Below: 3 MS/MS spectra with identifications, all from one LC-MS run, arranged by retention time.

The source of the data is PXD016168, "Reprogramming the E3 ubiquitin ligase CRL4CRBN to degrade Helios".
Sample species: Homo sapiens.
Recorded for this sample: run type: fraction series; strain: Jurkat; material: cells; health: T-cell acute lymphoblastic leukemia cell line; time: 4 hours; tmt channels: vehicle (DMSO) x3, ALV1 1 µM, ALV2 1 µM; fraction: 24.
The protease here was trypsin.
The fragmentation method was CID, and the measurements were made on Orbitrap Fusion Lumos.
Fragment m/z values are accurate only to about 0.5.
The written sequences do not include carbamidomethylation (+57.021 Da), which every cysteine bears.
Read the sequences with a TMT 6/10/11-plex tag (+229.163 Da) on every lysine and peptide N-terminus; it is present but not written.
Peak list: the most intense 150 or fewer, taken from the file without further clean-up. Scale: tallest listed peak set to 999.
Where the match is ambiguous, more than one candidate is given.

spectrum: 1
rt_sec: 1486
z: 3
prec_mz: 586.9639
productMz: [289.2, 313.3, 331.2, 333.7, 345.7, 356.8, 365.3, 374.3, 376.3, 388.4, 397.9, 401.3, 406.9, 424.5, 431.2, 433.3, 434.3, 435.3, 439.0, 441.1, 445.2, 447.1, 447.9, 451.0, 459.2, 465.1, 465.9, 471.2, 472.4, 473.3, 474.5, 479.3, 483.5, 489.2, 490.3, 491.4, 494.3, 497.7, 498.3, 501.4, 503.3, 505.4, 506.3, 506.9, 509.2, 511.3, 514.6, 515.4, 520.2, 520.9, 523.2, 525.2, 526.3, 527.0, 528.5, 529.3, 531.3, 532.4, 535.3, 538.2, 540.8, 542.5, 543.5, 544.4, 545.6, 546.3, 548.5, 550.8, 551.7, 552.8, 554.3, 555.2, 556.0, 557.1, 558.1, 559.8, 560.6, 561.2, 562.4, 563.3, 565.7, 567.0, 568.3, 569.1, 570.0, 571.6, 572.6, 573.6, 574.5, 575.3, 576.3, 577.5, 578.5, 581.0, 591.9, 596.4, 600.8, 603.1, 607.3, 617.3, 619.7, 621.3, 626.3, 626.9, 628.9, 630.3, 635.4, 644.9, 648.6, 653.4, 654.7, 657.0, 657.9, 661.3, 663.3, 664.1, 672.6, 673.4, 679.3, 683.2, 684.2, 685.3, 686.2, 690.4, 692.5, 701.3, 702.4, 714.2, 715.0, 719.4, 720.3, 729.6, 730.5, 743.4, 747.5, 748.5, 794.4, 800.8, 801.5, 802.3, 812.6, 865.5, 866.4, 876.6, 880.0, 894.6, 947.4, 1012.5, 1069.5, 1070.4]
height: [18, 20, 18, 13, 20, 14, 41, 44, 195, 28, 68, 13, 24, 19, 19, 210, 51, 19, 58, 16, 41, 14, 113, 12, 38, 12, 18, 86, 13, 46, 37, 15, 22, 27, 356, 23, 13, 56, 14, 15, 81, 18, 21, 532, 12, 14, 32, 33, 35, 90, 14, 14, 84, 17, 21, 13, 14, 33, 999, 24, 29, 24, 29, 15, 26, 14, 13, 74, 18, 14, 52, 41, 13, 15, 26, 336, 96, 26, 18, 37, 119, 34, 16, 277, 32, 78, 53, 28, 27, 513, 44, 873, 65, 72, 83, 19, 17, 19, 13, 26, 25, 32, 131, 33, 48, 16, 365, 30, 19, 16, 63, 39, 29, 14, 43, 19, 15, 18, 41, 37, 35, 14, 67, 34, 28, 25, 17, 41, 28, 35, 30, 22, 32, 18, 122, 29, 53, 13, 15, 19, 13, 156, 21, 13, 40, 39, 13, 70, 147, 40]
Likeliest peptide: SQSM[Oxidation]DAM[Oxidation]GLSNK
P(correct): 0.99
Lower-ranked matches: none in contention
Peak labels:
535.3: b8++
577.5: y3
506.9: b7++
635.4: b10++
490.3: y2
433.3: b6++
376.3: y1
865.5: b6
1069.5: b8
626.3: b10-H2O++
747.5: y5
447.9: y6++
526.3: b8-H2O++
591.9: b9++
1012.5: b7
578.5: y3 iso1
794.4: b5
445.2: b2
679.3: b4
1070.4: b8 iso1
894.6: y6
690.4: y4
515.4: b3-NH3
748.5: y5 iso1
491.4: y2 iso1
866.4: b6 iso1

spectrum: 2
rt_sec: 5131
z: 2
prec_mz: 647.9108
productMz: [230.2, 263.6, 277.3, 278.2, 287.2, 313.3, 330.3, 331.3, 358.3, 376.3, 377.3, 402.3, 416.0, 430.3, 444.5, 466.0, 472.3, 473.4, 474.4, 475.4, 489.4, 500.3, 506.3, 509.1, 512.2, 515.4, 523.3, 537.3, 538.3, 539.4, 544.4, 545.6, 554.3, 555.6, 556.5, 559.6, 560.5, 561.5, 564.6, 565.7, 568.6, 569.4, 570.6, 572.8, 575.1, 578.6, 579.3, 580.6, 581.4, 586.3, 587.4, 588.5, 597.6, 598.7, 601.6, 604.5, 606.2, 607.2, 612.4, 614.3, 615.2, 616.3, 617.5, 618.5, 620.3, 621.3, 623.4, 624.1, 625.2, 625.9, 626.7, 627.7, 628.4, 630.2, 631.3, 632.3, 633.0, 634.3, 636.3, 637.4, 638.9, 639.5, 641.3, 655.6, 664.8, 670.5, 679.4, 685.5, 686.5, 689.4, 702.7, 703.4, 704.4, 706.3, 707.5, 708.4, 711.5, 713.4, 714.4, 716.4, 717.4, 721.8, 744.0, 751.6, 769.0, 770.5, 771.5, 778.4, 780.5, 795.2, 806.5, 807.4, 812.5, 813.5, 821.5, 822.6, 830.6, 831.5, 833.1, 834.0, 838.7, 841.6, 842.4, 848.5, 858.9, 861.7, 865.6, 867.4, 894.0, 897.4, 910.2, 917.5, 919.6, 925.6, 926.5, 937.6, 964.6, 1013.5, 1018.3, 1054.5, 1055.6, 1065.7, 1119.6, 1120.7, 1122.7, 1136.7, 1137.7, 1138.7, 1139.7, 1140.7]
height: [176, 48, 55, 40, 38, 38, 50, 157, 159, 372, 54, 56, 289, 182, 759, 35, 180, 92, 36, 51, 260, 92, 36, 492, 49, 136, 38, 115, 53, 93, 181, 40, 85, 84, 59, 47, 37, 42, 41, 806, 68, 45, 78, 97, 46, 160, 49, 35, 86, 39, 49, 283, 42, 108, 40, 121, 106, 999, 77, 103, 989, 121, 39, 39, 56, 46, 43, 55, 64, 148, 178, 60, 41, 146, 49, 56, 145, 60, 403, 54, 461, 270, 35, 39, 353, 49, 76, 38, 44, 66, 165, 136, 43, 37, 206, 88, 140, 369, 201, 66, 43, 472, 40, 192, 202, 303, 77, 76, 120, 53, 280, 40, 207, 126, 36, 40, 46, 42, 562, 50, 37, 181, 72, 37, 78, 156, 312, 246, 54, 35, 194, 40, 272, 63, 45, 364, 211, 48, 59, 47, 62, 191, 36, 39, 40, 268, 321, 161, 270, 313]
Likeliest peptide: TVNYVLK
P(correct): 0.99
Lower-ranked matches: none in contention
Peak labels:
638.9: prec-H2O++
376.3: y1
865.6: y5
588.5: y3
806.5: b5
919.6: b6
489.4: y2
964.6: y6
707.5: b4
751.6: y4
430.3: b2
544.4: b3
358.3: y1-H2O
331.3: b1
708.4: b4 iso1
689.4: b4-H2O
402.3: a2
377.3: y1 iso1
807.4: b5 iso1
545.6: b3 iso1

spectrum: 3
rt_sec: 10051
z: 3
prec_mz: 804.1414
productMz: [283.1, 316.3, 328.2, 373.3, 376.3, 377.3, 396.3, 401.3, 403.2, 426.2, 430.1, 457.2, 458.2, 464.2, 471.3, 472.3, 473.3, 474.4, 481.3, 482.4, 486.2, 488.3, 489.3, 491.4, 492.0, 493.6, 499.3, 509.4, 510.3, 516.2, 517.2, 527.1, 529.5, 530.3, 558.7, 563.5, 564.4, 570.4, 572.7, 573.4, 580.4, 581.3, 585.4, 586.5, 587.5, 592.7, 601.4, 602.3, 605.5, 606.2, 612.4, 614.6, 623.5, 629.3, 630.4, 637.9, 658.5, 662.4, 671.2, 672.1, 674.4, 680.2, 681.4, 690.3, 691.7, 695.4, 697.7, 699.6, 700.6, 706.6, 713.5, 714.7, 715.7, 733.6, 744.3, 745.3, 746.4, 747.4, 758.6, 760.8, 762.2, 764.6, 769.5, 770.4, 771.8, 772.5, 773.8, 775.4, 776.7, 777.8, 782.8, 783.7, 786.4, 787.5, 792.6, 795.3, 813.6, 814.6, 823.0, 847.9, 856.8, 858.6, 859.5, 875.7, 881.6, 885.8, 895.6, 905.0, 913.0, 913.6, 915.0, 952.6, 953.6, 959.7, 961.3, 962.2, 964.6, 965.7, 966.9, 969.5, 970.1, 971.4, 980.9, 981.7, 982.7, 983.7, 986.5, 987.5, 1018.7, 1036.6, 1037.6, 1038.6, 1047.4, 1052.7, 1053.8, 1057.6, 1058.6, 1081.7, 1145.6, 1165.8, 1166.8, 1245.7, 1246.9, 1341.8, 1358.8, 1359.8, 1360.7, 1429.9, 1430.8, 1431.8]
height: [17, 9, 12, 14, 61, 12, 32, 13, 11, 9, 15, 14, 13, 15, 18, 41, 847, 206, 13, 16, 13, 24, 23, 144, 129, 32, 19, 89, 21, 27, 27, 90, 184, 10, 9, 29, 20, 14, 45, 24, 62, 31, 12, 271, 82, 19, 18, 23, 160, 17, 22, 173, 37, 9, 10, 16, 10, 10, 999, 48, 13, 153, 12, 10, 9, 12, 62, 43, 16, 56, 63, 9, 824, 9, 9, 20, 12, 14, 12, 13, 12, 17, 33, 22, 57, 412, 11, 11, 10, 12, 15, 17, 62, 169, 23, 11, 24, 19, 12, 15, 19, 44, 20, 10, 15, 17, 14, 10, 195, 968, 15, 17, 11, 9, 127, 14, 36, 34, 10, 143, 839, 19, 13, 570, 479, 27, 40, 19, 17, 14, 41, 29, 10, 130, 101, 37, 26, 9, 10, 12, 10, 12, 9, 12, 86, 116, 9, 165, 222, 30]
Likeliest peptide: QQSTALQASTLAPANLLPK
P(correct): 0.99
Lower-ranked matches: none in contention
Peak labels:
671.2: b11-H2O++
473.3: y2
715.7: b12++
981.7: y7
586.5: y3
474.4: y2 iso1
913.0: b16++
529.5: b8++
614.6: b10-H2O++
1429.9: b12
680.2: b11++
491.4: y7++
969.5: b17++ or b7-NH3
1052.7: y8
1053.8: y8 iso1
527.1: y8++
1358.8: b11
587.5: y3 iso1
376.3: y1
706.6: b12-H2O++
858.6: b6
699.6: y4
986.5: b7
623.5: b10++
1057.6: b8
1058.6: b8 iso1
573.4: b3
813.6: y5
859.5: b6 iso1
987.5: b7 iso1
700.6: y4 iso1
377.3: y1 iso1